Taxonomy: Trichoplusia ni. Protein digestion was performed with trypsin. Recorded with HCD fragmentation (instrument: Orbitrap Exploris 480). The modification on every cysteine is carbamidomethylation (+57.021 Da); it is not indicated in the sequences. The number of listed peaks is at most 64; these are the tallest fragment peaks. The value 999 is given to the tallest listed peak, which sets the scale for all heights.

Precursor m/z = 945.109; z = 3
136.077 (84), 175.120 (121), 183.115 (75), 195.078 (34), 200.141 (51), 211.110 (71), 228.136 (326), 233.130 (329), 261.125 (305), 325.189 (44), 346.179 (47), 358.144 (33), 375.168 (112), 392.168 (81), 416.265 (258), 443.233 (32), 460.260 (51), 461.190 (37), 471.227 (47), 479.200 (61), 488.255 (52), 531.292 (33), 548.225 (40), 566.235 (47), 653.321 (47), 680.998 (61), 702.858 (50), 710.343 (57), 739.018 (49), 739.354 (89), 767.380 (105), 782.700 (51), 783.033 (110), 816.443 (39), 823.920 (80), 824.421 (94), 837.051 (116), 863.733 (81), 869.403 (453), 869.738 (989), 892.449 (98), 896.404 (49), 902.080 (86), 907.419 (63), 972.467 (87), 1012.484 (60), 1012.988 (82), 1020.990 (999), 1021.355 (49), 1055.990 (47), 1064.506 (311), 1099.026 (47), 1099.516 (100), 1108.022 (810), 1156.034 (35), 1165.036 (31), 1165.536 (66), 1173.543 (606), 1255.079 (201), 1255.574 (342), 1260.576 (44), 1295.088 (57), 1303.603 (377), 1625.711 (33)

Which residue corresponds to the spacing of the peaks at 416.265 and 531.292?
Subtraction gives 115.027, which matches the residue mass of aspartate (D) (115.027).

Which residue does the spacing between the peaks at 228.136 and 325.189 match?
Gap: 97.053 | Match: proline (P) | Residue mass: 97.053

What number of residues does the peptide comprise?
24 residues.

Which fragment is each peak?
175.120 = y1+ +R; 416.265 = y4+ +AVA; 531.292 = y5+ +D; 816.443 = y7+ +RE; 653.321 = y11++; 702.858 = y12++ +V; 767.380 = y13++ +E; 823.920 = y14++ +I; 892.449 = y15++ +H; 972.467 = y16++ +C; 1020.990 = y17++ +P; 1064.506 = y18++ +S; 1108.022 = y19++ +S; 1173.543 = y20++ +M; 1255.079 = y21++ +Y; 837.051 = y21+++; 1303.603 = y22++ +P; 869.403 = y22+++; 907.419 = y23+++ +N; 228.136 = b2+ +IN; 325.189 = b3+ +P; 488.255 = b4+ +Y; 1012.484 = y17-NH3++; 1055.990 = y18-NH3++; 1099.026 = y19-H2O++; 1099.516 = y19-NH3++; 1165.036 = y20-NH3++; 1295.088 = y22-NH3++; 211.110 = b2-NH3+; 471.227 = b4-NH3+; 200.141 = a2+; 460.260 = a4+; 233.130 = internal PY-CO; 261.125 = internal PY; 375.168 = internal NPY; 392.168 = internal PYM; 479.200 = internal PYMS; 566.235 = internal PYMSS; 136.077 = Y immonium; 824.421 = y14++ isotope; 869.738 = y22+++ isotope; 1012.988 = y17-NH3++ isotope; 1165.536 = y20-NH3++ isotope; 1255.574 = y21++ isotope

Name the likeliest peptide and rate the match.
INPYMSSPCHIEVCLSEREDAVAR [0.99]